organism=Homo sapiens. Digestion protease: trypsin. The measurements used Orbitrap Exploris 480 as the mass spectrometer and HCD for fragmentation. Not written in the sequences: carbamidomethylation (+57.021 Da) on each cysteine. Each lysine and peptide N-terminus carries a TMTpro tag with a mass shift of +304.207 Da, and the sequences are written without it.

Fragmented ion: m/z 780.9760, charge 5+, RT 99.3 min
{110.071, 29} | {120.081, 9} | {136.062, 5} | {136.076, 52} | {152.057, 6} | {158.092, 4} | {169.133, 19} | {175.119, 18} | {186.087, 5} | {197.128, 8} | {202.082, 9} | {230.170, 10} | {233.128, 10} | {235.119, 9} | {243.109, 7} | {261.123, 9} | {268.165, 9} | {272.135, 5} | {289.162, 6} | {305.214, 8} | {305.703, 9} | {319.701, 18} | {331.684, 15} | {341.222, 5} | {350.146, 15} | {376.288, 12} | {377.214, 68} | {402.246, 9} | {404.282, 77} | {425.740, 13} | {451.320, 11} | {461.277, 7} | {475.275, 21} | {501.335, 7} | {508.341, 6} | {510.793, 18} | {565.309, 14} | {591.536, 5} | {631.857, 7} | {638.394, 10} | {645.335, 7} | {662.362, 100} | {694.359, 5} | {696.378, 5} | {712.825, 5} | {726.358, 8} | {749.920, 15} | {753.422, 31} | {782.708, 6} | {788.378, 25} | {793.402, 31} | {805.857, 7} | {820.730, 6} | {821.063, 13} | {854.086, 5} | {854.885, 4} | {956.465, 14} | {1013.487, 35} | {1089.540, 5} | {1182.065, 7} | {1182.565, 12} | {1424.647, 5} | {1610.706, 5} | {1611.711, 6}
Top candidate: VPHDPVALEEHFRDDDEGPVSNQGYMPYLNR
Confidence in the match: 0.99
Modified residues: only the fixed ones; Calculated mass: 3899.8498 Da; Explained intensity: 86%; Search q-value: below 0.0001; From protein: Switch-associated protein 70 (SWAP70, Q9UH65); Order not shown by the fragments: L8-E9, H11-D16, E17-G18, V20-Q23
Fragment ions: 110.071 [H immonium], 120.081 [F immonium], 136.076 [Y immonium], 158.092 [y1-NH3], 169.133 [internal-PV-CO], 175.119 [y1], 186.087 [internal-QG], 197.128 [internal-PV], 202.082 [internal-SN], 233.128 [internal-PY-CO], 235.119 [internal-PH], 243.109 [internal-NQ], 261.123 [internal-PY], 268.165 [internal-PVA], 272.135 [y2-NH3], 289.162 [y2], 305.214 [tag ion], 319.701 [b3 2+], 331.684 [y5 2+], 350.146 [internal-PHD], 376.288 [a1], 377.214 [b4 2+], 402.246 [y3], 404.282 [b1], 425.740 [b5 2+], 475.275 [b6 2+], 501.335 [b2], 510.793 [b7 2+], 565.309 [y4], 631.857 [b9 2+], 638.394 [b3], 645.335 [y5-NH3], 662.362 [y5], 696.378 [b10 2+], 726.358 [b16 3+], 753.422 [b4], 788.378 [b18 3+], 793.402 [y6], 820.730 [b19 3+], 821.063 [b19 3+ M+1], 956.465 [y7], 1013.487 [y8], 1182.065 [b18 2+], 1182.565 [b18 2+ M+1]